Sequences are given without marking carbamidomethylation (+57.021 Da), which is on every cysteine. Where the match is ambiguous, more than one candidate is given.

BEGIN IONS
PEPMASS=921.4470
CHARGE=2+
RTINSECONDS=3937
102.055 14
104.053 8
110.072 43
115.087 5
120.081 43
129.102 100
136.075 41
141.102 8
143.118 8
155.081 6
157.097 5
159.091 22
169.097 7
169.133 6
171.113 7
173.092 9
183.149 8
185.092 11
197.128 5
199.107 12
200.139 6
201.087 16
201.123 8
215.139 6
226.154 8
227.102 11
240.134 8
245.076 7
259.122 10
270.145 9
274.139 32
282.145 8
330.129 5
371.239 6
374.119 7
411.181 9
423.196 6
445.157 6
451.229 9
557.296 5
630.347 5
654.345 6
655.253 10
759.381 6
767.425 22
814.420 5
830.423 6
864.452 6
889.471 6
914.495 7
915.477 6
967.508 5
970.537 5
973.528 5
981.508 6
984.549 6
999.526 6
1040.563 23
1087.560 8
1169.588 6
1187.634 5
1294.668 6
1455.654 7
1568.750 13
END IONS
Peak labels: 274.139 -> y3 +PSA, 630.347 -> y6 +KDL, 759.381 -> y7 +E, 830.423 -> y8 +A, 1040.563 -> y10 +PL, 1187.634 -> y11 +F, 282.145 -> b3 +[-17.0265]-QVA, 411.181 -> b4 +E, 655.253 -> b6 +ED, 1455.654 -> b13, 1568.750 -> b14 +L, 330.129 -> internal-AEE, 374.119 -> internal-EED, 445.157 -> internal-AEED, 654.345 -> internal-PLAEKD, 102.055 -> immonium E, 120.081 -> immonium F
Sequence: [-17.0265]-QVAEEDFPLAEKDLPSA [0.99]
Modifications: cyclisation to pyroglutamate on the N-terminus | Chemical formula: C82H124N18O30 | Theoretical neutral mass: 1840.8731 Da | Precursor error: +3.5 ppm | Bond coverage: 9 of 16 | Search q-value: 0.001 | From protein: Lithostathine-2 (Reg2, Q08731) | Species: Mus musculus | Observed mass: 1840.879 Da | Order taken from the database: Q1-A3, E5-D6, P8-L9, K12-D13, P15-A17

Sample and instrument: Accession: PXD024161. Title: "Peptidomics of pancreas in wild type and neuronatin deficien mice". Sample source (organism): Mus musculus. Sample conditions: material: pancreas; extract: peptides, guanidine HCl extraction and solid phase extraction, reduced and alkylated. The workflow contained no protease digestion step. The data come from Q Exactive.